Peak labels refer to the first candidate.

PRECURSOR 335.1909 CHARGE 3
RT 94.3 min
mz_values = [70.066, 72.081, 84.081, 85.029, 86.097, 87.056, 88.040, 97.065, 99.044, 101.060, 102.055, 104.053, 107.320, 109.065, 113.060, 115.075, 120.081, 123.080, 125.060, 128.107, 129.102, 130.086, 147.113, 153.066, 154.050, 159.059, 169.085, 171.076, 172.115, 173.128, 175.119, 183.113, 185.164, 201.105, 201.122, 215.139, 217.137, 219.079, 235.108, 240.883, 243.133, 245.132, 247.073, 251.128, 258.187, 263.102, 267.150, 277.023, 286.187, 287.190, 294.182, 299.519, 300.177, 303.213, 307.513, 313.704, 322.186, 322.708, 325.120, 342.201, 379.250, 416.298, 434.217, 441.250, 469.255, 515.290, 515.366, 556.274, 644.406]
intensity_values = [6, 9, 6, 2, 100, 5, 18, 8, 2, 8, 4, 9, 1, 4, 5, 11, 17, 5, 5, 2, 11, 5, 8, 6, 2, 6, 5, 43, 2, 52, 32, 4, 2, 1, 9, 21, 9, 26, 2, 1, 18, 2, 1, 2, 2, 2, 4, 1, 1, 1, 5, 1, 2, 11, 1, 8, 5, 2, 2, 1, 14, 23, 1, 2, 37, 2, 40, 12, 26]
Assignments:
- imm V, 72.081
- imm K-NH3, 84.081
- imm L/I, 86.097
- a(1), 88.040
- imm E, 102.055
- imm M, 104.053
- y(1), 175.119
- internal LE-CO, 215.139
- internal ML-CO, 217.137
- a(2), 219.079
- internal LE, 243.133
- internal ML, 245.132
- b(2), 247.073
- y(4)²⁺, 258.187
- y(2)-NH3, 286.187
- y(2), 303.213
- y(5)-H2O²⁺, 313.704
- y(5)²⁺, 322.708
- internal LEV, 342.201
- y(6)²⁺, 379.250
- y(3), 416.298
- y(4), 515.366
- y(5), 644.406
Ranking:
1) DMLEVLKR 99%
Modified residues: none; Calculated mass: 1002.5532 Da; Precursor error: -2.3 ppm; Backbone bonds with an ion: 6 of 7; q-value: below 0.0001; Protein match: PAB1-binding protein 1 (PBP1, P53297); Taxon: Saccharomyces cerevisiae

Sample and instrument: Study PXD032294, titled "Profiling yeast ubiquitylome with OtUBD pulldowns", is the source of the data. The sample was sourced from Saccharomyces cerevisiae. Experimental condition: material: whole cell lysate, affinity pulldown eluate; medium: YPD; time: mid-exponential phase. Protein digestion was performed with trypsin. MS instrument: Q Exactive.